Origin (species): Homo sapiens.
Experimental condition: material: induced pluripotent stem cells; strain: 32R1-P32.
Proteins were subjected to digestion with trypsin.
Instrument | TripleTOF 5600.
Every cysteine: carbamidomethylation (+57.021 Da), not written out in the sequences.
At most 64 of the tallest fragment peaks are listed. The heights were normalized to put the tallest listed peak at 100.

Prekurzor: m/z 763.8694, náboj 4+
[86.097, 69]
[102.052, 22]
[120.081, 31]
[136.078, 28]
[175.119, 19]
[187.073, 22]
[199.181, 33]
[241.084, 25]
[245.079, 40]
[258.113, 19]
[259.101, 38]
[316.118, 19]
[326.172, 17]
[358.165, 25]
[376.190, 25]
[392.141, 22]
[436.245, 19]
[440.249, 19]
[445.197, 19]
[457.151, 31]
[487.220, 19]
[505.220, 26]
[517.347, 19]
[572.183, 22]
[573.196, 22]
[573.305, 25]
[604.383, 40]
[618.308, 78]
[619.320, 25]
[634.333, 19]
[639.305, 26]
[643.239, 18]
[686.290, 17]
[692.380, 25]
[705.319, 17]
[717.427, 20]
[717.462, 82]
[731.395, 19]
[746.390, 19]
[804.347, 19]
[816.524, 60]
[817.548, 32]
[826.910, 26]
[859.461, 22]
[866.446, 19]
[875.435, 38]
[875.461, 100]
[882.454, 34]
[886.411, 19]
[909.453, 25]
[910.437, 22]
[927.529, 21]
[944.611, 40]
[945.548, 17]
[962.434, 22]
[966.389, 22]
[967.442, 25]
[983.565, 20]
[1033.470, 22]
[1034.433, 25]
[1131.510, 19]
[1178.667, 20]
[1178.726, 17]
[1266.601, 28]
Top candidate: LLEDFLQEGEEPDEDDAYQVLSTLKR 90%
Modifications: none; Molecular formula: C133H206N32O50; Precursor error: -2.5 ppm; Intensity explained: 35%; Backbone bonds with an ion: 11 of 25; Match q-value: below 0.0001; Protein: Cohesin subunit SA-2 (STAG2, Q8N3U4); Species: Homo sapiens; Precursor neutral mass: 3051.448 Da; Residues whose order the peaks leave open: L1-F5, E8-E11, D13-D16, A17-Q19, T23-K25
Identified fragments: y1 175.119, y4 517.347, y5 604.383, y6 717.462, y7 816.524, y10 1178.667, y14²⁺ 826.910, y15²⁺ 875.435, b5 618.308, b6 731.395, b7 859.461, y15-H2O²⁺ 866.446, a2 199.181, int PDEDD 572.183, imm L/I 86.097, imm F 120.081, imm Y 136.078